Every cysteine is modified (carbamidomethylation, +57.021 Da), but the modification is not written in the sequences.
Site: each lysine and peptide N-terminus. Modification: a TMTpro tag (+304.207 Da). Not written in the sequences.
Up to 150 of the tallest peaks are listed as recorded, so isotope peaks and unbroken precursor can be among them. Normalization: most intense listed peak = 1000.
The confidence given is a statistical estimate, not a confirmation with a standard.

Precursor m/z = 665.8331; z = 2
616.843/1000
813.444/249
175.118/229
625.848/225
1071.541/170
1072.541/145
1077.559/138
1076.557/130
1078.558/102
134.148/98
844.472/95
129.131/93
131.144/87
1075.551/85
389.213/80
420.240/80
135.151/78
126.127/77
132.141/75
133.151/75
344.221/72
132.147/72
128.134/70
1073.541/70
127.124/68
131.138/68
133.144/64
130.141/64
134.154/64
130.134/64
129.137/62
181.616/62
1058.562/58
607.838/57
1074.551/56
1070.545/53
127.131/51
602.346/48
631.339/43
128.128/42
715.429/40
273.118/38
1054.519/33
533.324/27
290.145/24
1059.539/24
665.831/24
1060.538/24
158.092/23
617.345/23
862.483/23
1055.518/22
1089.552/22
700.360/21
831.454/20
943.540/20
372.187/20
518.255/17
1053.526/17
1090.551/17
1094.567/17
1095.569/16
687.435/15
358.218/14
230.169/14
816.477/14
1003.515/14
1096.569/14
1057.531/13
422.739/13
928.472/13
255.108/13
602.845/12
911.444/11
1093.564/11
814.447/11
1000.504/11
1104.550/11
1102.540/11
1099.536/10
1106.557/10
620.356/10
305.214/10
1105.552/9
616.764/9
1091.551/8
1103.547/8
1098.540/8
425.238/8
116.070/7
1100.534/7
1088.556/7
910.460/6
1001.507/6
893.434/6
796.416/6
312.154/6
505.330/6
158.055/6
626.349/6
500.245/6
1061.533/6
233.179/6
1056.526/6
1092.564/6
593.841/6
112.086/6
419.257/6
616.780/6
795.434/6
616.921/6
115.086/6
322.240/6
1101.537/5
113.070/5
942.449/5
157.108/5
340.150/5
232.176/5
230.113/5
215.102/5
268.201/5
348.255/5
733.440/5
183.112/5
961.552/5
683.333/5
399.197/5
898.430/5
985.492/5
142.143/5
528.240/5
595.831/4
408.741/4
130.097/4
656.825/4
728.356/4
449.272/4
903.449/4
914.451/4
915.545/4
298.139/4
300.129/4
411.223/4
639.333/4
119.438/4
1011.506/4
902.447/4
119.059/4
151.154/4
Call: DLS[+79.9663]LEVDR (confident)
Formula: C47[13C]7H93N12[15N]2O22P
Share of listed intensity explained: 62%
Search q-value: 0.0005
Protein match: E3 ubiquitin-protein ligase UBR5 (UBR5, O95071)
Protein positions: 2239-2246
Order not shown by the fragments: none
Explained peaks:
175.118,y1
290.145,y2
389.213,y3
518.255,y4
631.339,y5
420.240,b1
533.324,b2
942.449,b5
157.108,y1-H2O
158.092,y1-NH3
273.118,y2-NH3
372.187,y3-NH3
500.245,y4-H2O
700.360,y6-H3PO4
813.444,y7-H3PO4
602.346,b3-H3PO4
715.429,b4-H3PO4
844.472,b5-H3PO4
943.540,b6-H3PO4
1058.562,b7-H3PO4
505.330,a2
914.451,a5
616.843,parent-H3PO4^2
656.825,parent-H2O^2
665.831,parent^2
215.102,internal VD
112.086,imm(R-NH3)
305.214,intact tag
126.127,tag reporter
127.124,tag reporter
127.131,tag reporter
128.128,tag reporter
128.134,tag reporter
129.131,tag reporter
129.137,tag reporter
130.134,tag reporter
130.141,tag reporter
131.138,tag reporter
131.144,tag reporter
132.141,tag reporter
132.147,tag reporter
133.144,tag reporter
133.151,tag reporter
134.148,tag reporter
134.154,tag reporter
135.151,tag reporter
617.345,parent-H3PO4^2 iso1
814.447,y7-H3PO4 iso1

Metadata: The sample was prepared from Homo sapiens. Recorded for this sample: strain: RPE1; material: cells; tmt mix: wild type and Cdh1 mutant, barasertib and untreated. Proteins were cut into peptides with trypsin. Fragmentation by HCD; spectra measured on Orbitrap Eclipse.